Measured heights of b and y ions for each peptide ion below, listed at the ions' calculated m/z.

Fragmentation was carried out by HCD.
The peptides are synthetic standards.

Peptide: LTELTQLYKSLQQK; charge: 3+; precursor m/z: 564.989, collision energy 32
(147.113,554) <y1>, (215.139,696) <b2>, (275.171,116) <y2>, (344.182,213) <b3>, (403.230,53) <y3>, (504.298,57) <y8++>
(568.327,182) <y9++>, (589.327,57) <b10++>, (603.346,346) <y5>, (618.851,678) <y10++>, (675.393,524) <y11++>, (686.372,78) <b6>
(739.914,999) <y12++>, (790.438,893) <y13++>, (894.504,540) <y7>, (1007.588,313) <y8>, (1135.647,100) <y9>, (1236.695,120) <y10>

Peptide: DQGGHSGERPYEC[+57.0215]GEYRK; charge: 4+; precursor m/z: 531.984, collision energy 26
(147.113,5) <y1>, (233.642,10) <y3++>, (244.093,149) <b2>, (301.114,11) <b3>, (341.153,3) <b10+++>, (406.690,30) <y6++>
(438.522,5) <b12+++>, (453.215,4) <y10+++>, (462.700,7) <b9++>, (466.277,27) <y3>, (471.211,10) <y7++>, (495.195,5) <b5>
(515.237,10) <y12+++>, (544.247,35) <y13+++>, (589.934,62) <y14+++>, (592.758,7) <b11++>, (595.320,7) <y4>, (601.269,12) <y9++>
(608.941,65) <y15+++>, (627.948,999) <y16+++>, (652.341,25) <y5>, (657.279,45) <b12++>, (660.275,7) <b17+++>, (670.634,4) <y17+++>
(737.294,5) <b13++>, (765.805,12) <b14++>, (772.352,22) <y12++>, (812.372,6) <y6>, (815.868,44) <y13++>, (830.326,6) <b15++>

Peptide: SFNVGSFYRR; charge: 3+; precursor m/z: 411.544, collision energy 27
(175.119,40) <y1>, (235.108,60) <b2>, (321.180,2) <y4++>, (331.220,3) <y2>, (349.151,17) <b3>, (364.696,12) <y5++>
(393.206,170) <y6++>, (442.741,181) <y7++>, (494.283,6) <y3>, (499.762,999) <y8++>, (505.241,49) <b5>, (573.296,88) <y9++>
(641.352,4) <y4>, (728.384,7) <y5>, (785.405,27) <y6>

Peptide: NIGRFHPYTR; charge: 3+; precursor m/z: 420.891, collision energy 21
(175.119,13) <y1>, (228.134,79) <b2>, (268.645,824) <y4++>, (276.167,26) <y2>, (363.196,267) <b6++>, (439.230,78) <y3>
(441.257,6) <b4>, (488.759,6) <y7++>, (517.270,999) <y8++>, (536.283,410) <y4>, (573.812,107) <y9++>, (588.325,22) <b5>
(725.384,331) <b6>

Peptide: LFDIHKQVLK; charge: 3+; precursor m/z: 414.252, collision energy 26
(147.113,103) <y1>, (244.166,3) <y4++>, (260.197,63) <y2>, (261.160,31) <b2>, (308.213,14) <y5++>, (313.668,3) <b5++>
(359.265,18) <y3>, (376.187,29) <b3>, (376.742,160) <y6++>, (433.285,218) <y7++>, (441.745,15) <b7++>, (487.324,43) <y4>
(490.798,442) <y8++>, (564.332,999) <y9++>, (615.419,123) <y5>, (752.478,86) <y6>, (865.562,19) <y7>, (882.483,4) <b7>
(980.589,4) <y8>, (981.552,56) <b8>

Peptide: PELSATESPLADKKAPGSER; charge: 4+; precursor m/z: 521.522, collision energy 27
(175.119,48) <y1>, (227.103,201) <b2>, (273.138,148) <y5++>, (291.503,22) <y8+++>, (308.656,35) <y6++>, (340.187,109) <b3>
(423.570,727) <y12+++>, (427.219,32) <b4>, (436.751,158) <y8++>, (448.215,73) <y4>, (452.581,243) <y13+++>, (494.265,68) <y9++>
(495.595,63) <y14+++>, (498.256,105) <b5>, (529.278,77) <y15+++>, (529.783,251) <y10++>, (545.268,172) <y5>, (552.957,29) <y16+++>
(581.967,60) <y17+++>, (586.325,202) <y11++>, (599.304,115) <b6>, (616.305,83) <y6>, (619.662,121) <y18+++>, (634.852,999) <y12++>
(678.367,373) <y13++>, (728.346,134) <b7>, (734.388,47) <b14++>, (744.400,32) <y7>, (769.907,38) <b15++>, (793.413,60) <y15++>
(815.378,85) <b8>, (828.931,51) <y16++>, (872.447,65) <y17++>

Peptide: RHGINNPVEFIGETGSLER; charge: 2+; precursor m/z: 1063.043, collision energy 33
(175.119,999) <y1>, (294.167,212) <b2>, (561.299,138) <y5>, (662.347,441) <y6>, (692.359,283) <b6>, (888.480,203) <b8>
(984.992,135) <y18++>, (1017.522,328) <b9>, (1108.563,396) <y10>, (1433.727,270) <y13>, (1463.739,212) <b13>, (1950.967,198) <b18>

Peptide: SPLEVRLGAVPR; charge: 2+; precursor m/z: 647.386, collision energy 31
(175.119,344) <y1>, (185.092,150) <b2>, (272.172,317) <y2>, (298.176,90) <b3>, (371.240,63) <y3>, (427.219,204) <b4>
(434.280,999) <y8++>, (442.277,49) <y4>, (462.269,90) <b9++>, (498.801,46) <y9++>, (499.299,251) <y5>, (526.287,77) <b5>
(555.343,49) <y10++>, (560.330,39) <b11++>, (603.870,100) <y11++>, (612.383,291) <y6>, (682.388,121) <b6>, (923.531,147) <b9>
(1022.599,615) <b10>, (1119.652,119) <b11>

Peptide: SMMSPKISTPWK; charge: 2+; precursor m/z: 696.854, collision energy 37
(147.113,683) <y1>, (219.080,999) <b2>, (333.192,218) <y2>, (350.120,122) <b3>, (430.245,595) <y3>, (437.152,103) <b4>
(478.782,174) <y8++>, (522.298,117) <y9++>, (531.293,106) <y4>, (618.325,143) <y5>, (731.409,207) <y6>, (775.384,90) <b7>
(859.504,85) <y7>, (956.556,298) <y8>, (963.464,97) <b9>, (1043.588,145) <y9>, (1174.629,130) <y10>

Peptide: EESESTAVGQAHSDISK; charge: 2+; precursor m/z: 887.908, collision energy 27
(147.113,87) <y1>, (234.145,145) <y2>, (347.229,87) <y3>, (549.288,189) <y5>, (650.828,126) <y13++>, (686.347,207) <y6>
(715.350,117) <y14++>, (734.284,98) <b7>, (757.384,187) <y7>, (758.866,326) <y15++>, (823.387,72) <y16++>, (942.464,999) <y9>
(1041.532,523) <y10>, (1112.569,357) <y11>, (1213.617,264) <y12>, (1300.649,178) <y13>, (1428.587,103) <b14>, (1541.671,112) <b15>

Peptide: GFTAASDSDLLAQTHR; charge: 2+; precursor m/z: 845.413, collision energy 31
(175.119,183) <y1>, (205.097,188) <b2>, (306.145,383) <b3>, (312.178,144) <y2>, (377.182,139) <b4>, (413.226,236) <y3>
(448.219,122) <b5>, (520.778,15) <y9++>, (535.251,35) <b6>, (541.284,270) <y4>, (578.291,11) <y10++>, (612.321,647) <y5>
(621.807,85) <y11++>, (650.278,27) <b7>, (657.326,130) <y12++>, (692.844,90) <y13++>, (725.405,397) <y6>, (743.368,121) <y14++>
(838.489,371) <y7>, (852.337,26) <b9>, (953.516,214) <y8>, (965.421,34) <b10>, (1040.548,509) <y9>, (1078.505,15) <b11>
(1155.575,466) <y10>, (1242.607,999) <y11>, (1313.644,552) <y12>, (1384.682,184) <y13>, (1485.729,37) <y14>